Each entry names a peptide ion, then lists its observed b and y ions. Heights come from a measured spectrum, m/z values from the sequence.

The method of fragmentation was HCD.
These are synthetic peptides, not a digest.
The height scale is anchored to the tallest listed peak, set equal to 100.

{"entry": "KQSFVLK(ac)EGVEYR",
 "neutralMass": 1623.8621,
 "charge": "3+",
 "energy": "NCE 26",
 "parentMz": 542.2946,
 "peak_list": [[175.119, 5, "y1"], [257.161, 3, "b2"], [283.650, 3, "y4^2+"], [338.182, 21, "y2"], [344.193, 1, "b3"], [437.263, 13, "b7^2+"], [461.735, 24, "y7^2+"], [467.225, 28, "y3"], [491.261, 9, "b4"], [501.785, 5, "b8^2+"], [518.277, 15, "y8^2+"], [530.295, 3, "b9^2+"], [566.293, 13, "y4"], [590.330, 39, "b5"], [623.315, 89, "y5"], [703.414, 40, "b6"], [752.357, 100, "y6"], [873.519, 17, "b7"], [922.463, 25, "y7"], [1002.562, 3, "b8"], [1035.547, 4, "y8"], [1059.583, 6, "b9"]]}

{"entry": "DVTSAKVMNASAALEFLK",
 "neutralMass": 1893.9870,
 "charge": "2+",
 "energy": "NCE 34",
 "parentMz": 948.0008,
 "peak_list": [[147.113, 79, "y1"], [215.103, 93, "b2"], [260.197, 64, "y2"], [316.150, 49, "b3"], [403.182, 17, "b4"], [407.265, 76, "y3"], [474.219, 34, "b5"], [509.255, 17, "b10^2+"], [536.308, 49, "y4"], [552.771, 24, "b11^2+"], [588.290, 22, "b12^2+"], [602.314, 17, "b6"], [623.808, 34, "b13^2+"], [649.392, 39, "y5"], [701.383, 88, "b7"], [711.395, 28, "y13^2+"], [720.429, 32, "y6"], [746.913, 10, "y14^2+"], [790.429, 11, "y15^2+"], [791.466, 25, "y7"], [832.423, 24, "b8"], [840.953, 25, "y16^2+"], [878.498, 37, "y8"], [946.466, 10, "b9"], [949.535, 32, "y9"], [1017.503, 16, "b10"], [1063.578, 45, "y10"], [1104.535, 6, "b11"], [1194.619, 100, "y11"], [1246.610, 21, "b13"], [1293.687, 66, "y12"], [1421.782, 14, "y13"]]}

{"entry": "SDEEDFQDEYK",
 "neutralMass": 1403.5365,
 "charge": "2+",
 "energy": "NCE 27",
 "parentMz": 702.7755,
 "peak_list": [[147.113, 25, "y1"], [203.066, 100, "b2"], [310.176, 33, "y2"], [332.109, 48, "b3"], [439.219, 11, "y3"], [461.151, 17, "b4"], [554.246, 42, "y4"], [576.178, 19, "b5"], [682.304, 55, "y5"], [723.247, 7, "b6"], [829.373, 54, "y6"], [944.400, 99, "y7"], [1073.442, 66, "y8"], [1202.485, 43, "y9"]]}

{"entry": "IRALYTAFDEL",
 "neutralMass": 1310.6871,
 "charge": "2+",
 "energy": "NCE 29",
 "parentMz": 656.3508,
 "peak_list": [[132.102, 22, "y1"], [261.145, 13, "y2"], [270.192, 5, "b2"], [341.230, 3, "b3"], [359.716, 2, "b6^2+"], [376.171, 11, "y3"], [395.235, 9, "b7^2+"], [454.314, 17, "b4"], [468.769, 3, "b8^2+"], [523.240, 7, "y4"], [526.282, 13, "b9^2+"], [590.803, 4, "b10^2+"], [594.277, 2, "y5"], [617.377, 32, "b5"], [695.325, 3, "y6"], [718.425, 32, "b6"], [789.462, 100, "b7"], [936.530, 62, "b8"], [1051.557, 88, "b9"], [1180.600, 39, "b10"], [1198.610, 1, "y10"]]}

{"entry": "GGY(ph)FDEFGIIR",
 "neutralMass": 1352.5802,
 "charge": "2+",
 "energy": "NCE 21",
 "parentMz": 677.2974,
 "peak_list": [[115.050, 2, "b2"], [175.119, 49, "y1"], [288.203, 97, "y2"], [358.080, 96, "b3"], [401.287, 15, "y3"], [458.309, 100, "y4"], [505.148, 41, "b4"], [605.377, 86, "y5"], [620.175, 37, "b5"], [620.276, 20, "y9^2+"], [648.787, 16, "y10^2+"], [734.420, 41, "y6"], [749.218, 41, "b6"], [849.446, 59, "y7"], [896.286, 31, "b7"], [953.308, 7, "b8"], [996.515, 47, "y8"], [1066.392, 30, "b9"], [1179.476, 18, "b10"], [1239.545, 3, "y9"]]}

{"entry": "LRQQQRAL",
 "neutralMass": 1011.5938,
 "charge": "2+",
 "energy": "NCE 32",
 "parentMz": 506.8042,
 "peak_list": [[132.102, 4, "y1"], [203.139, 5, "y2"], [263.658, 1, "b4^2+"], [270.192, 4, "b2"], [359.240, 1, "y3"], [398.251, 8, "b3"], [405.738, 20, "b6^2+"], [441.257, 5, "b7^2+"], [450.262, 100, "y7^2+"], [487.299, 2, "y4"], [526.310, 9, "b4"], [615.357, 3, "y5"], [654.368, 6, "b5"], [743.416, 7, "y6"]]}

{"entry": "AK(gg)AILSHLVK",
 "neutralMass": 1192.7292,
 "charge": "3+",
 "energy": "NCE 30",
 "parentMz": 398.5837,
 "peak_list": [[147.113, 31, "y1"], [246.181, 14, "y2"], [248.666, 14, "y4^2+"], [292.182, 12, "y5^2+"], [314.182, 17, "b2"], [348.724, 17, "y6^2+"], [359.265, 22, "y3"], [385.219, 23, "b3"], [405.266, 13, "y7^2+"], [418.243, 9, "b7^2+"], [440.784, 31, "y8^2+"], [496.324, 24, "y4"], [498.303, 13, "b4"], [561.853, 5, "y9^2+"], [583.356, 70, "y5"], [611.388, 4, "b5"], [696.440, 100, "y6"], [809.524, 19, "y7"], [835.478, 3, "b7"], [880.561, 23, "y8"]]}

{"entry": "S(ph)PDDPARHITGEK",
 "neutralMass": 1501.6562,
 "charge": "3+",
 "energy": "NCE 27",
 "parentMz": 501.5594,
 "peak_list": [[147.113, 11, "y1"], [265.058, 2, "b2"], [333.177, 4, "y3"], [420.738, 1, "y7^2+"], [434.225, 13, "y4"], [456.257, 3, "y8^2+"], [495.112, 2, "b4"], [504.783, 100, "y9^2+"], [547.309, 4, "y5"], [562.296, 87, "y10^2+"], [619.810, 44, "y11^2+"], [668.336, 52, "y12^2+"], [684.367, 3, "y6"], [1008.559, 1, "y9"]]}

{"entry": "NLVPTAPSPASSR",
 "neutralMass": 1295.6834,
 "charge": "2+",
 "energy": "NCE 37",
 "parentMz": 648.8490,
 "peak_list": [[175.119, 3, "y1"], [228.134, 30, "b2"], [262.151, 1, "y2"], [327.203, 22, "b3"], [351.182, 3, "y7^2+"], [485.751, 2, "y10^2+"], [517.273, 6, "y5"], [604.305, 4, "y6"], [701.358, 32, "y7"], [772.395, 11, "y8"], [873.442, 10, "y9"], [970.495, 100, "y10"], [1069.564, 4, "y11"]]}

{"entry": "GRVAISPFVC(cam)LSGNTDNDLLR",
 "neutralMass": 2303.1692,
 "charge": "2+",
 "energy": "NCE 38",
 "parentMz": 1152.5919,
 "peak_list": [[175.119, 78, "y1"], [214.130, 22, "b2"], [313.198, 4, "b3"], [384.235, 12, "b4"], [401.287, 100, "y3"], [497.319, 17, "b5"], [516.314, 5, "y4"], [584.352, 26, "b6"], [630.357, 98, "y5"], [745.384, 4, "y6"], [828.473, 17, "b8"], [927.541, 20, "b9"], [960.474, 4, "y8"], [1017.496, 14, "y9"], [1104.528, 17, "y10"], [1200.656, 4, "b11"], [1287.688, 5, "b12"], [1377.643, 15, "y12"], [1674.827, 12, "b16"], [1720.832, 5, "y15"], [1903.897, 5, "b18"]]}

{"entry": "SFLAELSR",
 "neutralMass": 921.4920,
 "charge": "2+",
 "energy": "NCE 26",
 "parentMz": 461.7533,
 "peak_list": [[175.119, 2, "y1"], [235.108, 51, "b2"], [262.151, 5, "y2"], [344.703, 7, "y6^2+"], [348.192, 14, "b3"], [375.235, 12, "y3"], [418.237, 1, "y7^2+"], [419.229, 2, "b4"], [504.278, 32, "y4"], [575.315, 89, "y5"], [688.399, 100, "y6"]]}

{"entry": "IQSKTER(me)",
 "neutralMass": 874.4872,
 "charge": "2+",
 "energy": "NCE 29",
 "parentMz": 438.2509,
 "peak_list": [[189.135, 8, "y1"], [242.150, 19, "b2"], [317.680, 4, "y5^2+"], [318.177, 3, "y2"], [329.182, 2, "b3"], [381.709, 19, "y6^2+"], [419.225, 12, "y3"], [547.320, 11, "y4"], [634.352, 100, "y5"], [762.410, 16, "y6"]]}